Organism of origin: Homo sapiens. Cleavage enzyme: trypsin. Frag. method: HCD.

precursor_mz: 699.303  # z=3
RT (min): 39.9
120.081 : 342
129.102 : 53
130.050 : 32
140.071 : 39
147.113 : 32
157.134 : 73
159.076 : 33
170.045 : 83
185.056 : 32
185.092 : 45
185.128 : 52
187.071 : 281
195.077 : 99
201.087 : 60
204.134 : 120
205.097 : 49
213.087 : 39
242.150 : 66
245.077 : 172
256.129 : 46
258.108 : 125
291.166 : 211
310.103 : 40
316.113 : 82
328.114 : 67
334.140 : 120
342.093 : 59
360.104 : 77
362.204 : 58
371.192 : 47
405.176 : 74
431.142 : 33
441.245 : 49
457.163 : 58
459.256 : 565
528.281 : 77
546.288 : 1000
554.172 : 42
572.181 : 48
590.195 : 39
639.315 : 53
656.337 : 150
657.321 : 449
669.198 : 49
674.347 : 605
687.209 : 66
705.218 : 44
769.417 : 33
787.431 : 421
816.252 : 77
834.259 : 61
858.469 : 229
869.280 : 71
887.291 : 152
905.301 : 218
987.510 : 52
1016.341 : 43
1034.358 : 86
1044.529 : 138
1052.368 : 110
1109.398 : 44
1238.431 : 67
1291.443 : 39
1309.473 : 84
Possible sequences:
1. ETDEDDEAFGEALQSPASGK (0.99)
Modifications: none
Formula: C86H130N22O39
Explained intensity: 91%
Source protein: Outer dynein arm-docking complex subunit 4 (ODAD4, Q96NG3)
Residues: 547-566
Order not shown by the fragments: E1-D5
Ion assignments:
Imm-F: 120.081
y1-H2O: 129.102
y1: 147.113
internal-AL-CO: 157.134
internal-AS: 159.076
internal-SP: 185.092
internal-AL: 185.128
internal-GE: 187.071
internal-EA: 201.087
y2: 204.134
internal-FG: 205.097
b2-H2O: 213.087
internal-LQ: 242.150
internal-DE: 245.077
internal-SPA: 256.129
internal-GEA: 258.108
y3: 291.166
internal-DEA: 316.113
b3-H2O: 328.114
internal-FGE: 334.140
internal-DED-H2O: 342.093
internal-DED: 360.104
y4: 362.204
internal-GEAL: 371.192
internal-EAFG: 405.176
internal-DDEA: 431.142
y5-H2O: 441.245
y5: 459.256
y6-H2O: 528.281
y6: 546.288
b5-H2O: 572.181
b5: 590.195
y7-H2O: 656.337
y7-NH3: 657.321
y7: 674.347
b6-H2O: 687.209
b6: 705.218
y8-H2O: 769.417
y8: 787.431
b7-H2O: 816.252
b7: 834.259
y9: 858.469
b8-H2O: 887.291
b8: 905.301
y10: 987.510
b9-H2O: 1034.358
y11: 1044.529
b9: 1052.368
b10: 1109.398
b11: 1238.431
b12: 1309.473